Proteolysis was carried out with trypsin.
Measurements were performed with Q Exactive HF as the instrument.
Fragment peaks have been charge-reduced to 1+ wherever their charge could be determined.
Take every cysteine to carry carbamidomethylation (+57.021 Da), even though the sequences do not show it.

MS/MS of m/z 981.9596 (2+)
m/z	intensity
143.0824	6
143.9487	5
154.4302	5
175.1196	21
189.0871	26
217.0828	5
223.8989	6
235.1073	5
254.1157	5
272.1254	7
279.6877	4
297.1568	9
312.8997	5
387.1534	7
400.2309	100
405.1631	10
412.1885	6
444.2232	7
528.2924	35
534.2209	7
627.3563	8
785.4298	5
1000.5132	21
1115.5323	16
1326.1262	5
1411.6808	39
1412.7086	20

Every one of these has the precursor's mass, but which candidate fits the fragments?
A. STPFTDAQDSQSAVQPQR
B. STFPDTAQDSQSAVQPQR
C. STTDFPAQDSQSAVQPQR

It's C: STTDFPAQDSQSAVQPQR. Matched b and y ions: 8 for A, 8 for B and 10 for C.

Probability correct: 99%
Interpreted peaks: 400.2309 y3, 1411.6808 y13, 528.2924 y4, 189.0871 b2, 175.1196 y1, 1000.5132 y9, 1115.5323 y10, 405.1631 b4, 297.1568 int(PAQ), 627.3563 y5, 272.1254 b3-H2O, 534.2209 b5-H2O, 387.1534 b4-H2O, 444.2232 int(FPAQ), 785.4298 y7, 217.0828 int(TD)